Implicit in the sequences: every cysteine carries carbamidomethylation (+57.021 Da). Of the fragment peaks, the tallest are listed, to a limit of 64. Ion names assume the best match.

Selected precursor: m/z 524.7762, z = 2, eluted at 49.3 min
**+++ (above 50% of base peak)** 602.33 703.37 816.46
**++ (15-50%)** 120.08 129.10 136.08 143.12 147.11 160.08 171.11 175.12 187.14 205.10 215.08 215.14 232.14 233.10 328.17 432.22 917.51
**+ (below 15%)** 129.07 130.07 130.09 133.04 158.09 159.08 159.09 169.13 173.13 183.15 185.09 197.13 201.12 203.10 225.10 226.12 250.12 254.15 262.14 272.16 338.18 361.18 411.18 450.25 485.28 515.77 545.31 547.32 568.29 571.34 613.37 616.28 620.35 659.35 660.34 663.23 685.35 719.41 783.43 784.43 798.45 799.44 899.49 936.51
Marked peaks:
int GL-CO: 143.12
y1-NH3+: 158.09
int TG: 159.08
int GL: 171.11
y1+: 175.12
int TL-CO: 187.14
int TL-H2O: 197.13
a2+: 205.10
b2-H2O+: 215.08
int TL: 215.14
y2+: 232.14
b2+: 233.10
b3-H2O+: 328.17
y3+: 361.18
y4+: 432.22
y9-H2O++: 450.25
parent-H2O++: 515.77
y5+: 545.31
y6+: 602.33
y7+: 703.37
y8-H2O+: 798.45
y8+: 816.46
y9-H2O+: 899.49
y9+: 917.51
ID: MTLTGLAEGR, almost certain
Molecular formula: C43H77N13O15S; Theoretical neutral mass: 1047.5383 Da; Precursor mass error: -0.4 ppm; Explained intensity: 63%; Bond coverage: 9 of 9; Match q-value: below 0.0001; Protein match: F5/8 type C domain-containing protein (LOC127367577, A0A8C4DJV4); Observed mass: 1047.538 Da; Order taken from the database: none

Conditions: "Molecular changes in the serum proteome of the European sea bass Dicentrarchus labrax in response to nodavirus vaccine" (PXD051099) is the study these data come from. Origin (species): Dicentrarchus labrax. Digestion was done with trypsin. Which instrument? Orbitrap Exploris 480.